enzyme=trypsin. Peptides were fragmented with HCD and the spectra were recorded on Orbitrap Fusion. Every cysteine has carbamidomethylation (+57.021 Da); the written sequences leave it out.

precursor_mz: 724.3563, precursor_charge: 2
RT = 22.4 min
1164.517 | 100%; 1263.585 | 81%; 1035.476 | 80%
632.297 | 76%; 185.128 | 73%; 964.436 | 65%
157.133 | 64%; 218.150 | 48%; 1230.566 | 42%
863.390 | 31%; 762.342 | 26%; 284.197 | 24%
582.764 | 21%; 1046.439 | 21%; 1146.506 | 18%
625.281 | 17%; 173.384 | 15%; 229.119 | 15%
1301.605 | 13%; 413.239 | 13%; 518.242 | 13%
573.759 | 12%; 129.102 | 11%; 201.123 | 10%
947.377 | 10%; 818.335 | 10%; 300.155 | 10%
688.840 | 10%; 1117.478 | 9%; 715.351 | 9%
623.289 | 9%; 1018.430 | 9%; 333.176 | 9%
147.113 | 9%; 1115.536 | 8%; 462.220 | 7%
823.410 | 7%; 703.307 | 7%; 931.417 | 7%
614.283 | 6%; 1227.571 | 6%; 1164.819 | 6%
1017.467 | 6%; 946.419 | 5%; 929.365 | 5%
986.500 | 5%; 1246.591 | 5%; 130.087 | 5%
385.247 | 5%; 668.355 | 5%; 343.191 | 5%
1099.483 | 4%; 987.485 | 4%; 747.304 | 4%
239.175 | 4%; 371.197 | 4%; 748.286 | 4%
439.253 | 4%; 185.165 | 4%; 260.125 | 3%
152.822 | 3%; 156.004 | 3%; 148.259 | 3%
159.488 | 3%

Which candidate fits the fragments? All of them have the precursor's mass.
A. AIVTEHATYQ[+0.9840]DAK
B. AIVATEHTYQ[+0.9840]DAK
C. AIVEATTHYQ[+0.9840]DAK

Answer: C
Matched ions (b and y): 17 for A, 17 for B and 22 for C.

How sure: 0.99
Peaks accounted for: y1 = 147.113, y2 = 218.150, y3 = 333.176, y4 = 462.220, y5 = 625.281, y6 = 762.342, y7 = 863.390, y8 = 964.436, y9 = 1035.476, y9 2+ = 518.242, y10 = 1164.517, y10 2+ = 582.764, y11 = 1263.585, y11 2+ = 632.297, y12 2+ = 688.840, b2 = 185.128, b3 = 284.197, b4 = 413.239, b9 = 986.500, b10 = 1115.536, b11 = 1230.566, b12 = 1301.605, y1-H2O = 129.102, y1-NH3 = 130.087, y2-NH3 = 201.123, y8-H2O = 946.419, y9-H2O = 1017.467, y10-H2O = 1146.506, y10-H2O 2+ = 573.759, y11-H2O 2+ = 623.289, b7-H2O = 668.355, a2 = 157.133, a4 = 385.247, parent-H2O 2+ = 715.351, internal-VE = 229.119, internal-VEA = 300.155